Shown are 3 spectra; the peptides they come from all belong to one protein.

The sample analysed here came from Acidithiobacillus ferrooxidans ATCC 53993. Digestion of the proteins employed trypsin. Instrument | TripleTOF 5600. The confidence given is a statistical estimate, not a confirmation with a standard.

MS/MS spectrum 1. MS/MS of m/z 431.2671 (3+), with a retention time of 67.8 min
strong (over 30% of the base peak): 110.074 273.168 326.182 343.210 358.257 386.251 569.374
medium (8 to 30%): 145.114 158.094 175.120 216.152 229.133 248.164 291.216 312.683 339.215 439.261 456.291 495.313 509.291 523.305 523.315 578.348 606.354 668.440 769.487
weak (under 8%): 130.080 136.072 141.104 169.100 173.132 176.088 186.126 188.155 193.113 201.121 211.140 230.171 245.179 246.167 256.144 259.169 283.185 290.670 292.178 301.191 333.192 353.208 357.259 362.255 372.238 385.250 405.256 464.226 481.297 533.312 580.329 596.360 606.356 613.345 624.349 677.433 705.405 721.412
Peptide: [iTRAQ4plex]-AGIHTVLLPAR - near certain
Annotation: {"b3+": 386.251, "a3+": 358.257, "imm. H": 110.074, "b2+": 273.168, "y5+": 569.374, "y3-NH3+": 326.182, "y3+": 343.210, "y4+": 456.291, "y6+": 668.440, "b4+": 523.315, "y1+": 175.120, "b5-H2O+": 606.354, "y7+": 769.487, "a4+": 495.313, "y2-NH3+": 229.133, "y1-NH3+": 158.094, "b5++": 312.683, "y4-NH3+": 439.261, "a1+": 188.155, "internal TV": 201.121, "y7++": 385.250, "b6-H2O++": 353.208, "b5+": 624.349, "a5+": 596.360, "b6-H2O+": 705.405}

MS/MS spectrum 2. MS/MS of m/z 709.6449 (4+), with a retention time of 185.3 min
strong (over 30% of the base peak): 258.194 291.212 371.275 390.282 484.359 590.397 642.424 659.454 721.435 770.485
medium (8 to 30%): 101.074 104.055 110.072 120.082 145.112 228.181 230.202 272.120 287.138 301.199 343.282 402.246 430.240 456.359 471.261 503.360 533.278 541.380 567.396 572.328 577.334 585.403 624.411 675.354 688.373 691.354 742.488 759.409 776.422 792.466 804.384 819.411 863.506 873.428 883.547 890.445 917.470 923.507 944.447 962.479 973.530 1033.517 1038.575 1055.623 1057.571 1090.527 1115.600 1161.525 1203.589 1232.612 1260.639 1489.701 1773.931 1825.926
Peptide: [iTRAQ4plex]-LILTGQLGDVMK[iTRAQ4plex]ESAQAAMSLVK[iTRAQ4plex] - near certain
Annotation: {"y1+": 291.212, "y2+": 390.282, "b6+": 770.485, "y4+": 590.397, "b2+": 371.275, "b3+": 484.359, "b1+": 258.194, "y5+": 721.435, "b5+": 642.424, "b4-H2O+": 567.396, "y3+": 503.360, "b4+": 585.403, "y6+": 792.466, "b9+": 1055.623, "a1+": 230.202, "b5-H2O+": 624.411, "a3+": 456.359, "a6+": 742.488, "y7+": 863.506, "internal K[iTRAQ4plex]E": 402.246, "internal GDV": 272.120, "b9-NH3+": 1038.575, "a2+": 343.282, "imm. M": 104.055}

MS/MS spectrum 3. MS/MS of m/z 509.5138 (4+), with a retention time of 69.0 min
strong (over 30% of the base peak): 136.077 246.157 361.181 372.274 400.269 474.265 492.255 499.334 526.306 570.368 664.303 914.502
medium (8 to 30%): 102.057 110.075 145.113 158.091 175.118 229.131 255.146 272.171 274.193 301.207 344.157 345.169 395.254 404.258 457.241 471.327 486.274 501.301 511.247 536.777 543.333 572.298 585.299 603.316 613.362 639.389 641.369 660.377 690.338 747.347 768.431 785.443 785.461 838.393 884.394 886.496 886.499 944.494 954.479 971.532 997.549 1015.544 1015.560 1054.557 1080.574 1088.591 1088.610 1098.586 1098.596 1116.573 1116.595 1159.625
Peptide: [iTRAQ4plex]-IERLEETTATGSELDAR - near certain
Annotation: {"y2+": 246.157, "b6+": 914.502, "y4+": 474.265, "y3+": 361.181, "b3-NH3+": 526.306, "y1+": 175.118, "b4-NH3+": 639.389, "y5-H2O+": 585.299, "y1-NH3+": 158.091, "y6+": 690.338, "b8-H2O+": 1098.596, "b3+": 543.333, "y2-NH3+": 229.131, "b5+": 785.461, "b5-NH3+": 768.431, "b3++": 272.171, "b8+": 1116.595, "y4-NH3+": 457.241, "y3-NH3+": 344.157}

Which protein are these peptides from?
Lon protease (lon-2, B7J6T4).

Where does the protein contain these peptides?
IERLEETTATGSELDAR (124-140), LILTGQLGDVMKESAQAAMSLVK (635-657), AGIHTVLLPAR (740-750).

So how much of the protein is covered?
51 of 788 residues (6%).